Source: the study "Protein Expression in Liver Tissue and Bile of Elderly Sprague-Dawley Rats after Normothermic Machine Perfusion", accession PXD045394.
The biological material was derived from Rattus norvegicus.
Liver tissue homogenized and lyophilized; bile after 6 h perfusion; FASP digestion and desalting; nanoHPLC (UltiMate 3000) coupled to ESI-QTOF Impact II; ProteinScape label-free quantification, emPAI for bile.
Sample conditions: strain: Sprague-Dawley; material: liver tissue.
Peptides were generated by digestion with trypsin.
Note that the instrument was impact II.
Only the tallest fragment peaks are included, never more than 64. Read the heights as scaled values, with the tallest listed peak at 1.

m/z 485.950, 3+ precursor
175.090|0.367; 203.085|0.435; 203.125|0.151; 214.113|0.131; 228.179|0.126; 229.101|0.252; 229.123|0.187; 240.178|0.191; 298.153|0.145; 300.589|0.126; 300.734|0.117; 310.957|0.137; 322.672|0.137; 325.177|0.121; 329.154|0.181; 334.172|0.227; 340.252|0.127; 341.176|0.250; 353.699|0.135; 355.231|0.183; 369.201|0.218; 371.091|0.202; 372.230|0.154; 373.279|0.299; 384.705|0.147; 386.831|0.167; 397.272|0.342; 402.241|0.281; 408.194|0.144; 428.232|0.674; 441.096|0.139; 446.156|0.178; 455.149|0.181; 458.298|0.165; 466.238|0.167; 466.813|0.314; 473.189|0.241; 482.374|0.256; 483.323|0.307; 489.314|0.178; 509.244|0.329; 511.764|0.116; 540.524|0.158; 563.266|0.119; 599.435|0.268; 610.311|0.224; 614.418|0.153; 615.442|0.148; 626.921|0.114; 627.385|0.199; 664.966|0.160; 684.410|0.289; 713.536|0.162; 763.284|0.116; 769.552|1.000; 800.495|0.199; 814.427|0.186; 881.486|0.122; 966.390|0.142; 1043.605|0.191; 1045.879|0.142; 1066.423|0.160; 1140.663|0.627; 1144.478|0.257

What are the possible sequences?
MAIPDKWIQLLK
Est. probability: 0.99

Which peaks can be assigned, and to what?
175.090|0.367 a2; 203.085|0.435 b2; 203.125|0.151 ?; 214.113|0.131 ?; 228.179|0.126 ?; 229.101|0.252 ?; 229.123|0.187 ?; 240.178|0.191 ?; 298.153|0.145 b3-H2O; 300.589|0.126 ?; 300.734|0.117 ?; 310.957|0.137 ?; 322.672|0.137 ?; 325.177|0.121 ?; 329.154|0.181 ?; 334.172|0.227 ?; 340.252|0.127 ?; 341.176|0.250 ?; 353.699|0.135 ?; 355.231|0.183 ?; 369.201|0.218 ?; 371.091|0.202 ?; 372.230|0.154 ?; 373.279|0.299 y3; 384.705|0.147 ?; 386.831|0.167 ?; 397.272|0.342 ?; 402.241|0.281 ?; 408.194|0.144 ?; 428.232|0.674 ?; 441.096|0.139 ?; 446.156|0.178 ?; 455.149|0.181 ?; 458.298|0.165 ?; 466.238|0.167 ?; 466.813|0.314 ?; 473.189|0.241 ?; 482.374|0.256 ?; 483.323|0.307 y4-H2O; 489.314|0.178 ?; 509.244|0.329 ?; 511.764|0.116 ?; 540.524|0.158 ?; 563.266|0.119 ?; 599.435|0.268 ?; 610.311|0.224 ?; 614.418|0.153 y5; 615.442|0.148 ?; 626.921|0.114 ?; 627.385|0.199 y10^2; 664.966|0.160 ?; 684.410|0.289 ?; 713.536|0.162 ?; 763.284|0.116 ?; 769.552|1.000 ?; 800.495|0.199 y6; 814.427|0.186 ?; 881.486|0.122 ?; 966.390|0.142 ?; 1043.605|0.191 y8; 1045.879|0.142 ?; 1066.423|0.160 ?; 1140.663|0.627 y9; 1144.478|0.257 ?